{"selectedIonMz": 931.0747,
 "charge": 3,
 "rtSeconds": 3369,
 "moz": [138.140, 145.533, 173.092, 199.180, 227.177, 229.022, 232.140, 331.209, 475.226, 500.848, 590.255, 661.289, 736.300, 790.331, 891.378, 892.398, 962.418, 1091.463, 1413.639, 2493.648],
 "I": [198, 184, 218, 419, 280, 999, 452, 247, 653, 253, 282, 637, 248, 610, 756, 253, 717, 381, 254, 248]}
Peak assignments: {"232.140": "y2 +GR", "475.226": "y5 +GAD", "590.255": "y6 +D", "661.289": "y7 +A", "790.331": "y8 +E", "891.378": "y9 +T", "962.418": "y10 +A", "1091.463": "y11 +E", "227.177": "b2 +LL", "1413.639": "b13", "199.180": "a2", "173.092": "internal AT"}
Assignment: LLETPYHC[+57.0215]EAGAATDAEATEADGADGR
Estimated probability: 0.90
Molecular formula: C114H175N33O47S
Theoretical neutral mass: 2790.2039 Da
Precursor error: -0.6 ppm
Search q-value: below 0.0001
Protein match: Protein adenylyltransferase SelO, mitochondrial (SELENOO, Q9BVL4)
Location: 622-648
Species: Homo sapiens
Order taken from the database: E3-A13, T14-A16, G23-D25, G26-R27

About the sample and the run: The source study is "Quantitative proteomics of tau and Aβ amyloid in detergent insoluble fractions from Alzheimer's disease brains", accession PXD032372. In terms of species, the sample is from Homo sapiens. Sarkosyl-insoluble pellets from frontal cortex of Alzheimer's disease brains were analysed by quantitative proteomics to measure amyloid-beta and tau peptides and their modifications. All runs are from AD brains; there is no control group. Sample details: material: frontal cortex; clinical group: Alzheimer's disease. The digesting enzyme was trypsin. Fragment spectra were generated by HCD and measured on Orbitrap Eclipse.